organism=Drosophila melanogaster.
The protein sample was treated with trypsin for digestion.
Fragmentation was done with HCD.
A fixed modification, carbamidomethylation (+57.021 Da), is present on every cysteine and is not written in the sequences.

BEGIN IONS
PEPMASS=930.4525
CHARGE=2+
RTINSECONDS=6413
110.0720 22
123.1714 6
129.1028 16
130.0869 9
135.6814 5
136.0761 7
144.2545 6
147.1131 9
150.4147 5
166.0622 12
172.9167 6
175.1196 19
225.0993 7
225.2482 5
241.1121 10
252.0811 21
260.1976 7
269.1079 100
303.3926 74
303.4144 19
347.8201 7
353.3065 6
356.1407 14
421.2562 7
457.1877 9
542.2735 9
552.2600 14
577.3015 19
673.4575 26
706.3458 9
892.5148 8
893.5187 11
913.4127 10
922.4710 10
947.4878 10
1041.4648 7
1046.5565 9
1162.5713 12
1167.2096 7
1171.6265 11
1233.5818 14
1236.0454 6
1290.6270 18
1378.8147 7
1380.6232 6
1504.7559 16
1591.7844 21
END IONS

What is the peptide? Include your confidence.
MHSTLEDVQLEGMEIK (99%)

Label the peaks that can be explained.
m/z 269.1079: b2+
m/z 110.0720: immonium H
m/z 1591.7844: y14+
m/z 577.3015: y5+
m/z 1290.6270: y11+
m/z 1504.7559: y13+
m/z 129.1028: y1-H2O+
m/z 552.2600: b5-H2O+
m/z 356.1407: b3+
m/z 913.4127: b8+
m/z 947.4878: y8+
m/z 241.1121: a2+
m/z 147.1131: y1+
m/z 457.1877: b4+
m/z 130.0869: y1-NH3+
m/z 706.3458: y6+
m/z 1046.5565: y9+
m/z 260.1976: y2+
m/z 225.0993: int. HS
m/z 1041.4648: b9+

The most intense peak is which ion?
The m/z 269.1079 peak is b2+, meaning the first 2 residues (MH), charge 1+.